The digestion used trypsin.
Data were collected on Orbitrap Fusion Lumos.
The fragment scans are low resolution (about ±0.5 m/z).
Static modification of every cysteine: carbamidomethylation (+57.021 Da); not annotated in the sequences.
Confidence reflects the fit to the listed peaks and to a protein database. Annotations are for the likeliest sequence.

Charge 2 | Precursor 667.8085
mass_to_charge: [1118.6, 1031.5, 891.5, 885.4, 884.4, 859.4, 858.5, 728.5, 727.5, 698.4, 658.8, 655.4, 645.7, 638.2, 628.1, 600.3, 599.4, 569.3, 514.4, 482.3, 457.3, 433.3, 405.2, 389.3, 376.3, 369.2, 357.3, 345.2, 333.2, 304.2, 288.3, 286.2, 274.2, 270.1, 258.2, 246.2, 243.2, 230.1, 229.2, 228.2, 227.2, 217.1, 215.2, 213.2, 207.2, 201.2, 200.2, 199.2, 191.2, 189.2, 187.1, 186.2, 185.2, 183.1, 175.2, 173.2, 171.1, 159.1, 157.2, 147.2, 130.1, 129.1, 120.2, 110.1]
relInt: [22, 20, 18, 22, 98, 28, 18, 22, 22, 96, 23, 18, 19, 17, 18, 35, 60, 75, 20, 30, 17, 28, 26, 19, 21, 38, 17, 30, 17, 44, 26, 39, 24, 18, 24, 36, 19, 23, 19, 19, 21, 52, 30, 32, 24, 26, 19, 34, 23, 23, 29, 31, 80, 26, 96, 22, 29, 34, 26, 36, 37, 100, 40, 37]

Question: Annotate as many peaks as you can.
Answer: 175.2 y1+, 369.2 y3+, 482.3 y4+, 569.3 y5+, 698.4 y6+, 884.4 y7+, 1031.5 y8+, 1118.6 y9+, 217.1 b2+, 304.2 b3+, 157.2 y1-H2O+, 286.2 b3-H2O+, 433.3 b4-H2O+, 189.2 a2+, 658.8 prec-H2O++, 110.1 imm H, 120.2 imm F, 159.1 imm W, 885.4 y7+ M+1

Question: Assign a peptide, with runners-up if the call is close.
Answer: {"TDSFWESLGHR": 0.99}

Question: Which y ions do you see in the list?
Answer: y1, y3, y4, y5, y6, y7, y8 and y9.